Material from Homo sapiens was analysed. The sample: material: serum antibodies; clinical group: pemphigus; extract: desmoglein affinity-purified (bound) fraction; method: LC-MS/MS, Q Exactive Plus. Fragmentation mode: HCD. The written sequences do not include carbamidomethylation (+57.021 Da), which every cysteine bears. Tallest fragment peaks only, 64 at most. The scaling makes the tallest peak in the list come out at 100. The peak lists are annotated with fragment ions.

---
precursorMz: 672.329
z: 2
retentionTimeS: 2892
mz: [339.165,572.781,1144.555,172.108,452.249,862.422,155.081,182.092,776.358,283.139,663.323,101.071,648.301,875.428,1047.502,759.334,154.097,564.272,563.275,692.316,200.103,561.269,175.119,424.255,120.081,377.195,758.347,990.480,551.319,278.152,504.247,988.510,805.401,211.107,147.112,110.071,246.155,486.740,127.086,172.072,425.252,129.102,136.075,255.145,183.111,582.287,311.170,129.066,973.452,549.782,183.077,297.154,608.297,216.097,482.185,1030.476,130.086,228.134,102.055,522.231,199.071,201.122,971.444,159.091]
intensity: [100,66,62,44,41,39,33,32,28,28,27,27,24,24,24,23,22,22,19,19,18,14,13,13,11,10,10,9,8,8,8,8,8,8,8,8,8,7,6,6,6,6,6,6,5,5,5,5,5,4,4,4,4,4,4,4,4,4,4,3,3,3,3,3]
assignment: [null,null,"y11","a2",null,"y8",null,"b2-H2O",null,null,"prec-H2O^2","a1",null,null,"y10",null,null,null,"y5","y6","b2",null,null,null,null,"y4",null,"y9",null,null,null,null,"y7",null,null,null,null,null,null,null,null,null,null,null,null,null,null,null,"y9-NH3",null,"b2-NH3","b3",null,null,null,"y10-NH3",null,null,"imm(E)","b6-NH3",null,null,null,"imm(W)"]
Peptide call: QAPGQGLEWMGGI (85%)
Molecular formula: C59H90N16O18S
Matched intensity: 36%
Cleavages seen: 8 of 12